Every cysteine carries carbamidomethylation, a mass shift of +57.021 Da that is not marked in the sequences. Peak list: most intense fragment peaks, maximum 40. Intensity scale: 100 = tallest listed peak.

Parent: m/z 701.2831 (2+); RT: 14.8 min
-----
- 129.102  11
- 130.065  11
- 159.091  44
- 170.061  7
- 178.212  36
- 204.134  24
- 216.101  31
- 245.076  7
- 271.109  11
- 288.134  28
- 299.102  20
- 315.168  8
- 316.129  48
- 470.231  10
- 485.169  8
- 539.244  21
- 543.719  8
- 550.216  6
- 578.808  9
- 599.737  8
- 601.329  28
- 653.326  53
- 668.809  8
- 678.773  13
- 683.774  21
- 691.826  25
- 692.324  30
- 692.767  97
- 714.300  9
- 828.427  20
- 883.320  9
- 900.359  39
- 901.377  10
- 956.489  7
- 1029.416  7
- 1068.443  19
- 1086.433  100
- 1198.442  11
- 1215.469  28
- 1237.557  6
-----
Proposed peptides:
  WEGEGEEDHEGK 0.99
Precursor neutral mass: 1400.552 Da
Order not shown by the fragments: G5-E6, E7-D8, H9-E10, G11-K12
Fragment annotation:
204.134,y2
470.231,y4
714.300,y6
900.359,y8
1029.416,y9
1086.433,y10
543.719,y10++
1215.469,y11
316.129,b2
1198.442,b10
599.737,b10++
129.102,y1-H2O
315.168,y3-H2O
883.320,y8-NH3
1068.443,y10-H2O
288.134,a2
692.767,parent-NH3++
245.076,ED internal
159.091,Imm-W
901.377,y8 M+1

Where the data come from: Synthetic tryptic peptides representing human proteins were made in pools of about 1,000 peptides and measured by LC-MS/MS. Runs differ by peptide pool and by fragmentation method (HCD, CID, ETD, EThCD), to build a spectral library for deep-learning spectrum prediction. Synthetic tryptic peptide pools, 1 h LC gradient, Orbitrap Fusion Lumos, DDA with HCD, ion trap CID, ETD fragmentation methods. Sample conditions: run type: standard; material: synthetic tryptic peptide pool. Fragmentation = HCD. The peptides are synthetic standards.